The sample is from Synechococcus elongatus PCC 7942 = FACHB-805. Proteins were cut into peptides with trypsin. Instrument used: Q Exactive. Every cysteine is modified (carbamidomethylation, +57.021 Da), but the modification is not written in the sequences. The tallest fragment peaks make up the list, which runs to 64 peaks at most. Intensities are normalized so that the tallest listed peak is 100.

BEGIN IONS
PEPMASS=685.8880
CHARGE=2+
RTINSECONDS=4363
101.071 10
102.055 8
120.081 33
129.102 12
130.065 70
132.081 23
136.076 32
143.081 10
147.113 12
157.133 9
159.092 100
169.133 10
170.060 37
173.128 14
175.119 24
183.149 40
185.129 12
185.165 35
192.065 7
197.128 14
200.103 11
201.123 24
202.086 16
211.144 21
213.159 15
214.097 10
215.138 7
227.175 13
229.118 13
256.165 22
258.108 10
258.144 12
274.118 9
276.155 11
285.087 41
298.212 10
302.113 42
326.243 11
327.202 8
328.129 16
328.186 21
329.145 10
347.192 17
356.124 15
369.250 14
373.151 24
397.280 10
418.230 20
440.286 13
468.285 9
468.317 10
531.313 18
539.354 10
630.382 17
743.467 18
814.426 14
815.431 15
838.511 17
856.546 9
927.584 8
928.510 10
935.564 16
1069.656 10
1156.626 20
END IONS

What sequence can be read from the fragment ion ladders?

The neutral mass is 1369.761 Da for the 2+ precursor at m/z 685.8880.

Take water plus a proton (19.018) as the start and read the y series from the C-terminus:
y1 147.113: +128.095 = K
y2 276.155: +129.042 = E
y3 347.192: +71.037 = A
y4 418.230: +71.038 = A
y5 531.313: +113.083 = L/I
y6 630.382: +99.069 = V
y7 743.467: +113.085 = L/I
y8 856.546: +113.079 = L/I
y9 927.584: +71.038 = A
y11 1069.656: +142.072 = maybe A + A
Last y ion to whole peptide (MH+): 301.11 = a gap consistent with D + W

Here is the b series, read from the N-terminus and starting from a proton (1.007):
b2 302.113: +301.106 = a gap consistent with D + W
b3 373.151: +71.038 = A

Given the precursor mass, the b ion at 373.151 and the y ion at 927.584 break bonds that are 71.04 apart: A

Together the steps give <gap 301.106>AAALLVLAAEK, with each open stretch written as its mass. Any L could be I.

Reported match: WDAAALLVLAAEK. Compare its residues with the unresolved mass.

- WD: calculated 301.106, observed 301.106
Calculated mass 1369.761 Da; observed 1369.761 Da.

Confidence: confident
Peak identities: 159.092 imm. W; 302.113 b2; 373.151 b3; 256.165 internal AAL; 418.230 y4; 743.467 y7; 531.313 y5; 630.382 y6; 347.192 y3; 369.250 internal AALL; 147.113 y1; 129.102 y1-18; 258.144 y2-18; 326.243 internal LLV; 276.155 y2; 258.108 internal DAA; 1069.656 y11; 329.145 internal DAAA; 397.280 internal ALLV; 298.212 internal ALL; 856.546 y8; 274.118 a2; 927.584 y9; 102.055 imm. E; 327.202 internal AAAL